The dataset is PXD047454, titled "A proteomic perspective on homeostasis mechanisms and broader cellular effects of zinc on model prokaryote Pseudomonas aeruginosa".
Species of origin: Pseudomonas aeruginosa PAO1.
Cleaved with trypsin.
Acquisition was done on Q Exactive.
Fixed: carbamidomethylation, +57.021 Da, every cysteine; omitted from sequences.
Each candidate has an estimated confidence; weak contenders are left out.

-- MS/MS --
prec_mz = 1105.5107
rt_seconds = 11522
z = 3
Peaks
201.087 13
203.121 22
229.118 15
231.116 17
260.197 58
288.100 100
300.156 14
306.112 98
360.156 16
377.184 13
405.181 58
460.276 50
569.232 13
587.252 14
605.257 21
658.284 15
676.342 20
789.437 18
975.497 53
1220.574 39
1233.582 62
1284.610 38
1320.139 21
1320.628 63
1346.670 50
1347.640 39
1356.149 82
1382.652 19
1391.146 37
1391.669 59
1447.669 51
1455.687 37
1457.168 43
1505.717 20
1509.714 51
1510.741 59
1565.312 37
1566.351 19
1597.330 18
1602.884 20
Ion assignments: 260.197 -> y2, 460.276 -> y4, 676.342 -> y6, 789.437 -> y7, 975.497 -> y9, 1233.582 -> y11, 1346.670 -> y12, 1509.714 -> y13, 1284.610 -> y22^2+, 1320.139 -> y23^2+, 1391.146 -> y25^2+, 1455.687 -> y26^2+, 306.112 -> b3, 405.181 -> b4, 605.257 -> b6, 1382.652 -> y25-NH3^2+, 288.100 -> b3-H2O, 587.252 -> b6-H2O, 658.284 -> b7-H2O, 377.184 -> a4, 201.087 -> internal EA, 203.121 -> internal MV-CO, 229.118 -> internal VE, 231.116 -> internal MV, 300.156 -> internal VEA, 360.156 -> internal MVE
Suggested sequence: SSMVEAAAEANEELMNKYLEEGELSEAEIK
How sure: 90%
PTMs: none
Formula: C139H224N34O55S2
Matched intensity: 62%
Cleavages seen: 14 of 29
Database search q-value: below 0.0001
From protein: Elongation factor G 1 (fusA, Q9HWD2)
Protein positions: 220-249
Precursor neutral mass: 3313.510 Da